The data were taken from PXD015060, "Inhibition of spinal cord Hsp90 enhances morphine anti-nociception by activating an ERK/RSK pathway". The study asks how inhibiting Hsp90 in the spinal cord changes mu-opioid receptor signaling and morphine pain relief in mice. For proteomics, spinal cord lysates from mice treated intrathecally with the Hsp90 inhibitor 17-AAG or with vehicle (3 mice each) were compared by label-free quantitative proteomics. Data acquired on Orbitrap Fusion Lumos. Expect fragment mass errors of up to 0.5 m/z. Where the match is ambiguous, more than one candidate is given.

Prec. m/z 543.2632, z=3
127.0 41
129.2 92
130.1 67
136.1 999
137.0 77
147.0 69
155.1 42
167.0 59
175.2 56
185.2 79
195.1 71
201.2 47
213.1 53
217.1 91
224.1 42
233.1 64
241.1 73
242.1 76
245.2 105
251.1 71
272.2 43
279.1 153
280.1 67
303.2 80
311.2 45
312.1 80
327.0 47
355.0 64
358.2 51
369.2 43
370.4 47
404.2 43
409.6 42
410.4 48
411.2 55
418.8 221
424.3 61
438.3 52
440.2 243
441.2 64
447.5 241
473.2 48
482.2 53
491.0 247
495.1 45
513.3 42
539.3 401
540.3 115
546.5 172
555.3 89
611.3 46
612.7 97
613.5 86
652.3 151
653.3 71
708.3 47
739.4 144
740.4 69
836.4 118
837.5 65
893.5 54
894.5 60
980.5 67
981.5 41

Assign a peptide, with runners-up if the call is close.
1. (-17.03)-QEYDESGPSIVHRK (prob. 99%)

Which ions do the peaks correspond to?
y1 +K 147.0; y2 +R 303.2; y3 +H 440.2; y4 +V 539.3; y5 +I 652.3; y6 +S 739.4; y7 +P 836.4; y7²⁺ 418.8; y8 +G 893.5; y8²⁺ 447.5; y9 +S 980.5; y10²⁺ +E 555.3; y11²⁺ +D 612.7; b2 +(-17.03)-QE 241.1; b3 +Y 404.2; y10-H2O²⁺ 546.5; a2 213.1; y9²⁺ or a4 491.0; imm. Y 136.1; y3 iso1 441.2; y4 iso1 540.3; y5 iso1 653.3; y6 iso1 740.4; y7 iso1 837.5; y9 iso1 981.5